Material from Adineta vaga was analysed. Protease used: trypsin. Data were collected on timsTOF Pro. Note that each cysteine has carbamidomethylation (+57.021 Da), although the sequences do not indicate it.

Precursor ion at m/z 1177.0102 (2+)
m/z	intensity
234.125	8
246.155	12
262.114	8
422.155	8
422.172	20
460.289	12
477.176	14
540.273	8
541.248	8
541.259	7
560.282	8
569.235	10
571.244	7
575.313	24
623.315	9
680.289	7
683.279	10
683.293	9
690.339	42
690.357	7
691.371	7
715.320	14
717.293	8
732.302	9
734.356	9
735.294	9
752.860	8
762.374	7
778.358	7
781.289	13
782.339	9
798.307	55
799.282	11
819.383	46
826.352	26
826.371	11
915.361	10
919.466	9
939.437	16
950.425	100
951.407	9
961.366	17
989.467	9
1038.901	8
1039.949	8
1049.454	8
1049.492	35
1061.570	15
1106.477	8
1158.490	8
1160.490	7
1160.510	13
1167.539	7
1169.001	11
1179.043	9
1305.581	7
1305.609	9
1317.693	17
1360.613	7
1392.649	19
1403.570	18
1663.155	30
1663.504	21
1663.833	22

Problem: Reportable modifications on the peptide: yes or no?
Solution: The answer is yes: cyclisation to pyroglutamate on the N-terminus.

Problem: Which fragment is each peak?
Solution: y2+ 246.16 | y4+ 460.29 | y5+ 575.31 | y6+ 690.34 | y7+ 819.38 | y8+ 950.43 | y9+ 1049.49 | y11+ 1305.61 | y12+ 1392.65 | y13++ 778.36 | y17++ 1039.95 | b3+ 422.17 | b4+ 569.24 | b5+ 683.28 | b6+ 798.31 | b7+ 961.37 | b11+ 1403.57 | y10-NH3+ 1160.51 | b6-NH3+ 781.29

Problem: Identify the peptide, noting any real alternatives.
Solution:
1. [-17.0265]-QYFFNDYSQQVMEDDTLAR (99%)

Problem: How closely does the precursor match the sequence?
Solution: The error is +2.3 ppm relative to the theoretical m/z of 1177.0075.

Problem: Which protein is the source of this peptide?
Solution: D-lactate dehydrogenase (EDS130_LOCUS22579, A0A814SMI8, Adineta ricciae), residues 324 to 342; the same sequence is also encoded elsewhere (other genes: 3).

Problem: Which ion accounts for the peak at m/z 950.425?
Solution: m/z 950.425 = y8+; the last 8 residues (MEDDTLAR), charge 1+.